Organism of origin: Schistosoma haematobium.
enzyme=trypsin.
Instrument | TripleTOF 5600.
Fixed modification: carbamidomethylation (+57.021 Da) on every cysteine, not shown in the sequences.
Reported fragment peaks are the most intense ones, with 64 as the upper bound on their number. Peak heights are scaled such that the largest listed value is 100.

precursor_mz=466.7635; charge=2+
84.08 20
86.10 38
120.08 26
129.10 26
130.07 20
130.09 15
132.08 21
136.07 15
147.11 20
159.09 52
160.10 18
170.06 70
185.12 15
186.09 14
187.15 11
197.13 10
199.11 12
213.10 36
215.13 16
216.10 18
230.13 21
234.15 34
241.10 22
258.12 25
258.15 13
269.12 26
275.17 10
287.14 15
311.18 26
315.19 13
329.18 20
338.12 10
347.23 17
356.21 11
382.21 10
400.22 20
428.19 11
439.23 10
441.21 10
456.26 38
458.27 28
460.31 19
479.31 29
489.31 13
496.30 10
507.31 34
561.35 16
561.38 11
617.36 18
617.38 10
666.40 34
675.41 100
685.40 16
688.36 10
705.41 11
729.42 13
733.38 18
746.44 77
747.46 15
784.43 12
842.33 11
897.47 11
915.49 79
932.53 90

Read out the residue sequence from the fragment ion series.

The precursor at m/z 466.7635, charge 2+, has a neutral mass of 931.512 Da.

For the y series, read from the C-terminus and start from water plus a proton (19.018):
y1 147.11: +128.09 = K
y2 234.15: +87.04 = S
y3 347.23: +113.08 = L/I
y4 460.31: +113.08 = L/I
y5 561.35: +101.04 = T
y6 675.41: +114.06 = N
y7 746.44: +71.03 = A
Mass difference, last y ion to MH+: 186.08 = W

Calculated mass 931.513 Da; matched peptide WANTLLSK. The masses do not tell L from I, so that choice is not read from the ladders.

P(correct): 99%
Fragment ions:
86.10: Imm-L/I
129.10: y1-H2O+
147.11: y1+
159.09: Imm-W
230.13: a2+
234.15: y2+
258.12: b2+
329.18: internal NTL
347.23: y3+
400.22: internal ANTL
460.31: y4+
561.35: y5+
675.41: y6+
729.42: y7-NH3+
746.44: y7+